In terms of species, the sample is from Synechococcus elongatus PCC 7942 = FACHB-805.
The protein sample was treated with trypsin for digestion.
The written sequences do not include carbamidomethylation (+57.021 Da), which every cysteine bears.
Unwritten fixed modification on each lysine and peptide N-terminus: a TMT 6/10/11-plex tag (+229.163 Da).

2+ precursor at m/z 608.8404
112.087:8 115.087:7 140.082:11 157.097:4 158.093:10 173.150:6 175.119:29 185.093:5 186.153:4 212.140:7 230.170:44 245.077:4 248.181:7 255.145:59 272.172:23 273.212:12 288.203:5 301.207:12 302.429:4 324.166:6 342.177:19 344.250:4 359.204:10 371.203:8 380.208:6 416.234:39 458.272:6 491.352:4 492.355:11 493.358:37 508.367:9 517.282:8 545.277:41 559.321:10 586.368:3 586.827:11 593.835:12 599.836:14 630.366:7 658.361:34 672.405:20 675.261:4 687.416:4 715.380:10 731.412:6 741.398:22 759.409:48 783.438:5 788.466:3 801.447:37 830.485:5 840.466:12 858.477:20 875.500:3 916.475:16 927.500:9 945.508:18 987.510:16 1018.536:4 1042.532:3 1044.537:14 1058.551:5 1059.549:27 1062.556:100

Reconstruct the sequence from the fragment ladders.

The precursor ion (m/z 608.8404, charge 2+) has a neutral mass of 1215.666 Da.

The y series goes from the C-terminus, and its starting value is water plus a proton (19.018):
y1 175.119: +156.101 = R
y2 272.172: +97.053 = P
y3 359.204: +87.032 = S
y4 458.272: +99.068 = V
y5 559.321: +101.049 = T
y6 672.405: +113.084 = L/I
y7 801.447: +129.042 = E
y8 916.475: +115.028 = D
End of the y ladder to MH+: 300.20 = A with the terminal +229.16

b series, reading in from the N-terminus, initial value a proton (1.007):
b1 301.207: +300.200 = A with the terminal +229.16
b2 416.234: +115.027 = D
b3 545.277: +129.043 = E
b4 658.361: +113.084 = L/I
b5 759.409: +101.048 = T
b6 858.477: +99.068 = V
b7 945.508: +87.031 = S
What remains between the final b ion and the whole peptide (MH+, less water)? 253.15 = a mass that would fit P + R

The match is the peptide ADEITVSPR. Its calculated mass is 1215.666 Da. The mass differences alone cannot distinguish L from I.

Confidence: 99%
Fragment annotation:
ion	m/z
immonium R-NH3	112.087
int. SP-CO	157.097
y1-NH3	158.093
y1	175.119
int. SP	185.093
tag ion	230.170
int. DE	245.077
y2-NH3	255.145
y2	272.172
a1	273.212
b1	301.207
y3-NH3	342.177
y3	359.204
b2	416.234
y4	458.272
a3	517.282
b3	545.277
y5	559.321
precursor-H2O(2+)	599.836
a4	630.366
b4	658.361
y6	672.405
a5	731.412
b5-H2O	741.398
b5	759.409
y7-H2O	783.438
y7	801.447
a6	830.485
b6-H2O	840.466
b6	858.477
y8	916.475
b7-H2O	927.500
b7	945.508